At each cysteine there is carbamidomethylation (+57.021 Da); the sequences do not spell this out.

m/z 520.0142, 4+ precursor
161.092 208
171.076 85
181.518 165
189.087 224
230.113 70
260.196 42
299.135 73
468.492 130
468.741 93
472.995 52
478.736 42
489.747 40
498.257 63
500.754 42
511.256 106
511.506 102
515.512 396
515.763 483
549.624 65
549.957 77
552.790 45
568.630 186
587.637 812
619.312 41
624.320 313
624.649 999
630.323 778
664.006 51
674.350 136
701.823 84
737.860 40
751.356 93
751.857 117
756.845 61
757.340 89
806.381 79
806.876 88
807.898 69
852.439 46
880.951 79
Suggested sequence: STQGGGGGKGSVAMEREEVIK
Conf.: 90%
PTMs: none
Precursor mass error: +0.3 ppm
Explained intensity: 59%
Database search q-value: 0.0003
Taxon: Chlamydomonas reinhardtii
Neutral mass: 2076.028 Da
Ion assignments: 161.092 (a2), 171.076 (b2-H2O), 189.087 (b2), 230.113 (int(TQ)), 260.196 (y2), 299.135 (b3-H2O), 472.995 (y19^4+), 498.257 (y20^4+), 515.512 (parent-H2O^4+), 515.763 (parent-NH3^4+), 549.624 (y16^3+), 549.957 (y16^3+ M+1), 552.790 (y9^2+), 568.630 (y17^3+), 587.637 (y18^3+), 630.323 (y19^3+), 664.006 (y20^3+), 674.350 (y12^2+), 852.439 (y17^2+), 880.951 (y18^2+)

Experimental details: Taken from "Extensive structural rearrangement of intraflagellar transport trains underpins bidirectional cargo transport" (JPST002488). organism=Chlamydomonas reinhardtii. Sample conditions: strain: CC-4422 (dhc1b-3, mt+); genotype: dhc1b-3 temperature-sensitive dynein-2 heavy chain mutant; material: cilia; treatment: 34 °C for 10 hours, in situ DSSO cross-linking; medium: Tris-acetate-phosphate (TAP); extract: DSSO cross-linked peptides, size exclusion chromatography fraction; fraction: SEC C4. Cleaved with trypsin. Analysis was carried out on Orbitrap Eclipse.